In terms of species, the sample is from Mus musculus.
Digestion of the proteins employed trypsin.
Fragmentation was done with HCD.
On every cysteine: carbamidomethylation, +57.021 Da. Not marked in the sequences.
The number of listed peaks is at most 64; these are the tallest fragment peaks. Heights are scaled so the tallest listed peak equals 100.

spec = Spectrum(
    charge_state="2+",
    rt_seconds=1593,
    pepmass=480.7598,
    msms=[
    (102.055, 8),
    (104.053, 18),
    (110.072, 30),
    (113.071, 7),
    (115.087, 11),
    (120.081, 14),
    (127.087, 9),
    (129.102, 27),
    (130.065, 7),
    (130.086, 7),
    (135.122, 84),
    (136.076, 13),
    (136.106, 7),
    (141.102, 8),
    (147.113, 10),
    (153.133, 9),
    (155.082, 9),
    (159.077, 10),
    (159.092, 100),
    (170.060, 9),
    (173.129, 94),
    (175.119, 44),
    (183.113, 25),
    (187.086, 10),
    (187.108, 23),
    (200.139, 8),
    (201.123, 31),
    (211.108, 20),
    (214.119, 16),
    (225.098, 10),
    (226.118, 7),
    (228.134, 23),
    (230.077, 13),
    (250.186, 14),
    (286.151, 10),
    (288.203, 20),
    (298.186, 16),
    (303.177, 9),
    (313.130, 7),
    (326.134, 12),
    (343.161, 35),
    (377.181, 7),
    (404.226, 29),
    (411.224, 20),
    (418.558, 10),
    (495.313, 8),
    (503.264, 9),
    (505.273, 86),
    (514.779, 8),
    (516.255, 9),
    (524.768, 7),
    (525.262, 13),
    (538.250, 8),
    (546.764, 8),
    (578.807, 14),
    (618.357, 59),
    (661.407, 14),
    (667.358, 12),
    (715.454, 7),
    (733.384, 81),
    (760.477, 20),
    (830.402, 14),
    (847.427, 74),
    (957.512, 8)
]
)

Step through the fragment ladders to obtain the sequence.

The neutral mass is 959.505 Da for the 2+ precursor at m/z 480.7598.

Reading from the C-terminal end, the y series starts at water plus a proton (19.018):
y1 175.119: +156.101 = R
y2 303.177: +128.058 = Q
y3 404.226: +101.049 = T
y4 505.273: +101.047 = T
y5 618.357: +113.084 = L/I
y6 733.384: +115.027 = D
y7 847.427: +114.043 = N
Subtract the last y ion from the whole peptide (MH+): 113.09 = L/I

b series, N-terminal end first, starting from the mass of a proton (1.007):
b2 228.134: +227.127 = a gap that fits A + R, or L/I + N, or Q + V (order open)
b3 343.161: +115.027 = D

With a calculated mass of 959.504 Da, INDLTTQR is the matched peptide. The steps do not tell L from I, so the letters chosen there are not shown by the ladders.

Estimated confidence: 99%
Peak labels: 175.119: y1 | 303.177: y2 | 404.226: y3 | 505.273: y4 | 618.357: y5 | 733.384: y6 | 847.427: y7 | 228.134: b2 | 343.161: b3 | 286.151: y2-NH3 | 830.402: y7-NH3 | 211.108: b2-NH3 | 326.134: b3-NH3 | 200.139: a2